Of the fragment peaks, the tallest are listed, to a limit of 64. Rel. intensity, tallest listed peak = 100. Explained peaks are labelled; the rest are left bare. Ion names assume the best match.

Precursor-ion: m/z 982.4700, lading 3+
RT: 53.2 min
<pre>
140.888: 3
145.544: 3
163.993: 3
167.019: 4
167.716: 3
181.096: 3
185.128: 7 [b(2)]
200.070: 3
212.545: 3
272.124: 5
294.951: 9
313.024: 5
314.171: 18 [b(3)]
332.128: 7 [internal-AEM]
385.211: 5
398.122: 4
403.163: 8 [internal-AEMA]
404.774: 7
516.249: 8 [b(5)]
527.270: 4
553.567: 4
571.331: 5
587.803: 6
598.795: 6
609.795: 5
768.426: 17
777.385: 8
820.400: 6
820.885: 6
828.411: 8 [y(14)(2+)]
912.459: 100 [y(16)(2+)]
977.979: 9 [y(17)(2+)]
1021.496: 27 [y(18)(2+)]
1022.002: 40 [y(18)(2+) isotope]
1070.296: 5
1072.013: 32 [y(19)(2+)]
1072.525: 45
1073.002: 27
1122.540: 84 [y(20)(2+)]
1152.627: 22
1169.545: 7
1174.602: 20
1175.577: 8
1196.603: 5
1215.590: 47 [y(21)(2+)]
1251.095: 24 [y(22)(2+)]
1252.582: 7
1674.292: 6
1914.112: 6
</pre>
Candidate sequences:
* LAEMAWTTSMPAPTTTTPEEEERPLR [0.90]
Chemical formula: C126H201N33O44S2
Calculated mass: 2944.3947 Da
Precursor error: -2.2 ppm
Cleavages seen: 10 of 25
From protein: Soluble scavenger receptor cysteine-rich domain-containing protein SSC5D (SSC5D, A1L4H1)
Position in protein: 1545-1570
Measured neutral mass: 2944.388 Da
Residues the ladder does not order: L1-A2, P11-A12, P13-R26

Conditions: Sample species: Homo sapiens. Digestion: trypsin. Fragmentation type: HCD.